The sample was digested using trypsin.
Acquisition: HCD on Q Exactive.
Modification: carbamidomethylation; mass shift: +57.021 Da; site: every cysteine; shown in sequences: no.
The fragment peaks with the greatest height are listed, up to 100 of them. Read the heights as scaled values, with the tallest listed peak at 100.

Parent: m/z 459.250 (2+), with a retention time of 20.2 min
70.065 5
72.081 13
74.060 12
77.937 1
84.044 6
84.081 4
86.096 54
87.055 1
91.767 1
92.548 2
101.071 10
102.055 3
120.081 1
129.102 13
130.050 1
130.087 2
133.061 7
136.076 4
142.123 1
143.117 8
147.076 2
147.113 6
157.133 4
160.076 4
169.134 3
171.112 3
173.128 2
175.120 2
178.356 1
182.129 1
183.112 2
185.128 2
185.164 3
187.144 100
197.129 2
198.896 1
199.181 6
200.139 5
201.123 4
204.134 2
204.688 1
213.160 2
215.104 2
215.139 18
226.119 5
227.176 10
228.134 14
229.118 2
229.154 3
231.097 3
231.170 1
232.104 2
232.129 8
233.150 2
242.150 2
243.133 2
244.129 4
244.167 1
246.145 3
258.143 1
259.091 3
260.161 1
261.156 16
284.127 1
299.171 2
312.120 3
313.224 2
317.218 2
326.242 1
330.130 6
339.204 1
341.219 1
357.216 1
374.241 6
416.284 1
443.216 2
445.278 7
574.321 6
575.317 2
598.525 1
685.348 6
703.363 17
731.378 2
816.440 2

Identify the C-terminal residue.
Lysine, symbol K.

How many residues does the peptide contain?
It contains 8 residues.

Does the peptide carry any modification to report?
None to report.

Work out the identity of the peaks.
[(187.14, "a2"), (86.10, "imm(L/I)"), (215.14, "b2"), (703.36, "y6"), (261.16, "y2"), (228.13, "LN internal"), (129.10, "y1-H2O"), (74.06, "a1"), (445.28, "y4"), (574.32, "y5"), (330.13, "EEA internal"), (685.35, "y6-H2O"), (84.04, "imm(E-H2O)"), (374.24, "y3"), (147.11, "y1"), (200.14, "LN-CO internal"), (157.13, "AL-CO internal"), (244.13, "y2-NH3"), (84.08, "imm(K-NH3)"), (312.12, "EEA-H2O internal"), (102.06, "imm(E)"), (259.09, "EE internal"), (231.10, "EE-CO internal"), (130.09, "y1-NH3"), (185.13, "AL internal"), (197.13, "b2-H2O"), (443.22, "LEEA internal"), (243.13, "LE internal"), (816.44, "y7"), (299.17, "ALN internal"), (357.22, "y3-NH3"), (87.06, "imm(N)")]

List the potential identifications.
TLEEALNK [99%]